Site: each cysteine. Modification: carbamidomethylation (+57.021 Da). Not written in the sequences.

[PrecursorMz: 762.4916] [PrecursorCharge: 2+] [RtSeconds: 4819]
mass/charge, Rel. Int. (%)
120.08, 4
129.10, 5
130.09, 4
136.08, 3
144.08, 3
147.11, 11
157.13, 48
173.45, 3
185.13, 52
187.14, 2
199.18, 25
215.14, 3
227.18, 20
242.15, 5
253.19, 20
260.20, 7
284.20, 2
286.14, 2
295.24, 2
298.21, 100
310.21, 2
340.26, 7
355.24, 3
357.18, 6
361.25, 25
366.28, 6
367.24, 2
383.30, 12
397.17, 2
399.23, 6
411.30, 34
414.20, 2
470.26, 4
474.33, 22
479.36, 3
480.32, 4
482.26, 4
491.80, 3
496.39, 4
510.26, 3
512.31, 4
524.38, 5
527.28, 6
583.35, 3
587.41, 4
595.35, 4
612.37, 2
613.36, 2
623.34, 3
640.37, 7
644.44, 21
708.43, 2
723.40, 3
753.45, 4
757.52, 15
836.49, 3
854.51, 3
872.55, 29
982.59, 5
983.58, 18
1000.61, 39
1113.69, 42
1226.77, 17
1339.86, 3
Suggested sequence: ALLLLQDLGILTLK
Estimated probability: 0.99
Lower-ranked matches: none
Molecular formula: C72H130N16O19 | Precursor error: -0.8 ppm | Share of listed intensity explained: 85%
Assignments: 129.10 y1-H2O, 130.09 y1-NH3, 147.11 y1, 157.13 a2, 185.13 b2, 187.14 int. LT-CO, 199.18 int. LL-CO, 215.14 int. LT, 227.18 int. LL, 242.15 int. LQ, 260.20 y2, 284.20 int. LGI, 286.14 int. DLG, 298.21 b3, 340.26 int. LLL, 355.24 int. LLQ, 357.18 int. LQD, 361.25 y3, 383.30 a4, 399.23 int. DLGI, 411.30 b4, 414.20 int. QDLG, 470.26 int. LLQD, 474.33 y4, 491.80 y9-H2O++, 496.39 a5, 524.38 b5, 587.41 y5, 644.44 y6, 757.52 y7, 872.55 y8, 982.59 y9-H2O, 983.58 y9-NH3, 1000.61 y9, 1113.69 y10, 1226.77 y11, 1339.86 y12

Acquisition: Sample conditions: organism: mouse cecal microbiota; treatment: 100% U-13C glucose labelling; medium: deoxygenated M9 medium with 0.3 g/L sodium thioglycolate; setting: anaerobic incubation. Protease used: trypsin. Mass spectrometer: Orbitrap Fusion Lumos. Fragmentation method: HCD.